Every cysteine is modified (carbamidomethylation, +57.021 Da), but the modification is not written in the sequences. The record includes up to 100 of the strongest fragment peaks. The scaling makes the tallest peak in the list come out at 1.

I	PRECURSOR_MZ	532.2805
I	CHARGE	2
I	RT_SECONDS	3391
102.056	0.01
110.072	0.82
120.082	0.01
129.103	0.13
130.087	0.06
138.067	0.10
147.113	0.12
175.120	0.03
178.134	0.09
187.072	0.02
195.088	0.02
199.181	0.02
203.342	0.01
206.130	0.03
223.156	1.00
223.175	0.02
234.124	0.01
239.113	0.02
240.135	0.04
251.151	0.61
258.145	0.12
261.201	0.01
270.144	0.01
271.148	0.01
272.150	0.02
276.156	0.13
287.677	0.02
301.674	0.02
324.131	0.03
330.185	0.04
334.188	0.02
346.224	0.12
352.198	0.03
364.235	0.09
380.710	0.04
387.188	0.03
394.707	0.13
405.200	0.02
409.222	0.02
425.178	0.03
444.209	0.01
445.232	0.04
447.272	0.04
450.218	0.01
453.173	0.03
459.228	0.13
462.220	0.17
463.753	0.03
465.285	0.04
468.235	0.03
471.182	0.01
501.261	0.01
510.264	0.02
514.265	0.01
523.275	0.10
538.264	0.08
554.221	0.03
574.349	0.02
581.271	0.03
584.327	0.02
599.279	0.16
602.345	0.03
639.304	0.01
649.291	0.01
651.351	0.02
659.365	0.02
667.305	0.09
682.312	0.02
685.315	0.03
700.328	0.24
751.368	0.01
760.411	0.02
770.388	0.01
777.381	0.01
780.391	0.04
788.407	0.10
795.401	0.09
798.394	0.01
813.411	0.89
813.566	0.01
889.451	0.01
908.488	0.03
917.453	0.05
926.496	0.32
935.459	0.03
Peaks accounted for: y1 (147.113), y2 (276.156), y3 (405.200), y4 (462.220), y5 (599.279), y6 (700.328), y7 (813.411), y8 (926.496), y8(2+) (463.753), b2 (251.151), b3 (364.235), b4 (465.285), b5 (602.345), b5(2+) (301.674), b6 (659.365), b6(2+) (330.185), b7 (788.407), b7(2+) (394.707), b8 (917.453), b8(2+) (459.228), y1-18 (129.103), y1-17 (130.087), y2-18 (258.145), y3-18 (387.188), y4-18 (444.209), y5-18 (581.271), y6-18 (682.312), y7-18 (795.401), y8-18 (908.488), b3-18 (346.224), b4-18 (447.272), b5-18 (584.327), a2 (223.156), a5 (574.349), a7 (760.411), a8 (889.451), prec-18(2+) (523.275), GE internal (187.072), HG internal (195.088), TH internal (239.113), HGE internal (324.131), ITH-18 internal (334.188), ITH internal (352.198), ITHG internal (409.222), THGE internal (425.178), HGEE internal (453.173), immonium E (102.056), immonium H (110.072)
Call: HIITHGEEK (confidence 99%)
Mods: none; Chemical formula: C46H74N14O15; Monoisotopic mass: 1062.5458 Da; Matched intensity: 86%; Protein's organism: Homo sapiens; Neutral mass: 1062.546 Da

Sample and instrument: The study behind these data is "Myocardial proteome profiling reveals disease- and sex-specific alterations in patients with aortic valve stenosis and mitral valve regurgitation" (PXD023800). Organism: Homo sapiens. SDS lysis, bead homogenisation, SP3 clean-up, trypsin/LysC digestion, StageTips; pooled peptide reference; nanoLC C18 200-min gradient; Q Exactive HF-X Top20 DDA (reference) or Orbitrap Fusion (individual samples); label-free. Experimental condition: run type: pooled QC; method: Q Exactive HF-X, label-free data-dependent acquisition, unfractionated. Enzyme used for proteolysis: trypsin. Fragmentation: HCD.